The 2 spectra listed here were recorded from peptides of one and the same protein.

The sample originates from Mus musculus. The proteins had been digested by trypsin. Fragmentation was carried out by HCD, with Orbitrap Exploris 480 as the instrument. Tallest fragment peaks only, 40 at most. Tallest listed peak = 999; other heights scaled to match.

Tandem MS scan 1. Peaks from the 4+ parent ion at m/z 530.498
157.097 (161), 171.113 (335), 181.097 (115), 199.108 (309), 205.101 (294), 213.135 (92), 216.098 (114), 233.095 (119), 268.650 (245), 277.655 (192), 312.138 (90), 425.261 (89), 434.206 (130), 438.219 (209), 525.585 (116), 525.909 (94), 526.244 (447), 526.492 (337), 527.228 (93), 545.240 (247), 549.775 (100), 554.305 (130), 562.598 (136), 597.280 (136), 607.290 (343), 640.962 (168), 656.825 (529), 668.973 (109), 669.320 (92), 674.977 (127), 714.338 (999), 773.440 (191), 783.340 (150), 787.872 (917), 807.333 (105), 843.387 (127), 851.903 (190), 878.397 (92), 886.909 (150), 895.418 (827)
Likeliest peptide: PTMSQFDVDRLC(cam)DEHLR
Match confidence: 99%
Not ruled out: none
Explained peaks: 425.261 (y3), 213.135 (y3²⁺), 554.305 (y4), 277.655 (y4²⁺), 549.775 (y8²⁺), 607.290 (y9²⁺), 656.825 (y10²⁺), 438.219 (y10³⁺), 714.338 (y11²⁺), 787.872 (y12²⁺), 525.585 (y12³⁺), 851.903 (y13²⁺), 895.418 (y14²⁺), 597.280 (y14³⁺), 640.962 (y15³⁺), 199.108 (b2), 545.240 (b5), 807.333 (b7), 783.340 (b13²⁺), 268.650 (y4-H2O²⁺), 843.387 (y13-NH3²⁺), 886.909 (y14-NH3²⁺), 181.097 (b2-H2O), 312.138 (b3-H2O), 527.228 (b5-H2O), 171.113 (a2), 526.244 (precursor-NH3⁴⁺), 205.101 (internal-TM-CO), 216.098 (internal-SQ), 233.095 (internal-TM), 526.492 (precursor-NH3⁴⁺ iso1)

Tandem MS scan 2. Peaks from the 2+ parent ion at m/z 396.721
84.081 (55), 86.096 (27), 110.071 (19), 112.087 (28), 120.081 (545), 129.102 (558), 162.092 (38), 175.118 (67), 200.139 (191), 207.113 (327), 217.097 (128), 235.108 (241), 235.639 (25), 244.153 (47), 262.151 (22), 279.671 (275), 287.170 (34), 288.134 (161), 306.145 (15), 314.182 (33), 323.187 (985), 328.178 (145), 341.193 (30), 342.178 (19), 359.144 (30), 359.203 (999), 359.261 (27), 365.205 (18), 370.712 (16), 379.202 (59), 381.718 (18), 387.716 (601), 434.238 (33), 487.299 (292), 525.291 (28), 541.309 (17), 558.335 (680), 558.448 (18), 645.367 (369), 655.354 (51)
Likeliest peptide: FSAKPSR
Match confidence: 99%
Not ruled out: none
Explained peaks: 175.118 (y1), 262.151 (y2), 359.203 (y3), 487.299 (y4), 244.153 (y4²⁺), 558.335 (y5), 279.671 (y5²⁺), 645.367 (y6), 323.187 (y6²⁺), 235.108 (b2), 306.145 (b3), 434.238 (b4), 341.193 (y3-H2O), 342.178 (y3-NH3), 235.639 (y4-NH3²⁺), 541.309 (y5-NH3), 314.182 (y6-H2O²⁺), 217.097 (b2-H2O), 288.134 (b3-H2O), 207.113 (a2), 387.716 (precursor-H2O²⁺), 200.139 (internal-AK), 287.170 (internal-SAK), 84.081 (imm K-NH3), 112.087 (imm R-NH3), 120.081 (imm F)

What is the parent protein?
Prospero homeobox protein 1 (Prox1, P48437).

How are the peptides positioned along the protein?
PTMSQFDVDRLCDEHLR (147-163), FSAKPSR (371-377).

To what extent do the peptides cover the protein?
Coverage: 24 of 737 residues, 3%.